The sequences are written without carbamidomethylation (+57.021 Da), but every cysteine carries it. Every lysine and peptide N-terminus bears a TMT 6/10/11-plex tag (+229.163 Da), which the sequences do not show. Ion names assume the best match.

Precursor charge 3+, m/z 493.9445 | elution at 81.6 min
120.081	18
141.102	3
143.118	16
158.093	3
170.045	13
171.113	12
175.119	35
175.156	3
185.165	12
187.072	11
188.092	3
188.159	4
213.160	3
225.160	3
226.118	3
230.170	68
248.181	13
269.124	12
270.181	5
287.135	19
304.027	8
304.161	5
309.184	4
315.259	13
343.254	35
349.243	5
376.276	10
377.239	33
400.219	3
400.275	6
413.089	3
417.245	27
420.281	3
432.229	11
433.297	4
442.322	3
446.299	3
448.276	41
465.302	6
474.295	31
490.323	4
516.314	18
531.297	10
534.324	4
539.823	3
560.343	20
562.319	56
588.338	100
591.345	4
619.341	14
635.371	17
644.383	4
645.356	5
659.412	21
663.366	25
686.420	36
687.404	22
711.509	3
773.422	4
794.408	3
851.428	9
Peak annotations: 175.119 [y1], 304.161 [y2], 417.245 [y3], 516.314 [y4], 686.420 [y6], 377.239 [b1], 448.276 [b2], 562.319 [b3], 663.366 [b4], 794.408 [b5], 851.428 [b6], 158.093 [y1-NH3], 287.135 [y2-NH3], 400.219 [y3-NH3], 645.356 [b4-H2O], 349.243 [a1], 420.281 [a2], 534.324 [a3], 635.371 [a4], 270.181 [int GLV], 120.081 [immonium F], 230.170 [intact tag]
Sequence: FANTMGLVIER (confidence 99%)
Formula: C63[13C]4H111N16[15N]O18S
Error: -0.1 ppm
Species: Mus musculus
Stretches of unproven order: none

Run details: Biological source: Mus musculus. Sample conditions: material: liver. Digest: trypsin. Tandem mass spectra were obtained on Q Exactive HF.